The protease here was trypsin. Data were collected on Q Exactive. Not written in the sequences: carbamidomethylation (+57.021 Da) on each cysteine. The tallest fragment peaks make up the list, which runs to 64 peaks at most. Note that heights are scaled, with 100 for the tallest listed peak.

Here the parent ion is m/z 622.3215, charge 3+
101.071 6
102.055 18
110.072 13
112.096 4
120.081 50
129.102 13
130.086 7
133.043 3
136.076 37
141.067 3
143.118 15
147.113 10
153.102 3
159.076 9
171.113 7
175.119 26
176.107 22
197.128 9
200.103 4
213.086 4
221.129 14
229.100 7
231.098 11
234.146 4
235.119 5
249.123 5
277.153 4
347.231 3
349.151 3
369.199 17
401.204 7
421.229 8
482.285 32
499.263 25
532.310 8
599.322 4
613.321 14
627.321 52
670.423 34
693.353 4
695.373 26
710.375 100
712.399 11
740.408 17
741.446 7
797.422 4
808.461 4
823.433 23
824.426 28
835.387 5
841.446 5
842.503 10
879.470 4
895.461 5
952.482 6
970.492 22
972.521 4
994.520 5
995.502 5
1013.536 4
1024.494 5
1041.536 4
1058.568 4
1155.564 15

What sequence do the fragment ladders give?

The precursor's neutral mass is 1863.943 Da, given m/z 622.3215 and charge 3+.

Series: y; read from: C-terminus; start: water plus a proton (19.018):
y1 175.119: +156.101 = R
y3 369.199: +194.080 = a gap that fits G + H (order open)
y4 482.285: +113.086 = L/I
y5 613.321: +131.036 = M
y6 710.375: +97.054 = P
y7 824.426: +114.051 = N
y8 895.461: +71.035 = A
y9 1024.494: +129.033 = E
Spacing between the final y ion and MH+: 840.46 = residues left unassigned

b series, N-terminal residue first, counted from a proton (1.007):
b? 499.263: +498.256 = residues left unassigned
b? 627.321: +128.058 = Q
b? 740.408: +113.087 = L/I
b? 841.446: +101.038 = T
b? 970.492: +129.046 = E
b? 1041.536: +71.044 = A
b? 1155.564: +114.028 = N

Sequence with mass gaps: <gap 498.256>QLTEANPML<gap 194.080>R. L is written for L/I.

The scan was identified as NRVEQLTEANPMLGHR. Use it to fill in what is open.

498.256 Da is NRVE, whose residues add up to 498.255.
194.080 Da is GH, whose residues add up to 194.080.
Peptide mass: 1863.937 Da (calculated).

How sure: almost certain
Fragment annotation:
101.07 imm Q
102.06 imm E
110.07 imm H
143.12 internal LG-28
171.11 internal LG
175.12 y1
213.09 internal TE-18
229.10 internal PM
231.10 internal TE
369.20 y3
421.23 b7^2
482.29 y4
499.26 b4
599.32 a5
613.32 y5
627.32 b5
693.35 y6-17
710.38 y6
740.41 b6
823.43 b7-18
824.43 y7
841.45 b7
895.46 y8
952.48 b8-18
970.49 b8
1013.54 a9
1024.49 y9
1041.54 b9
1155.56 b10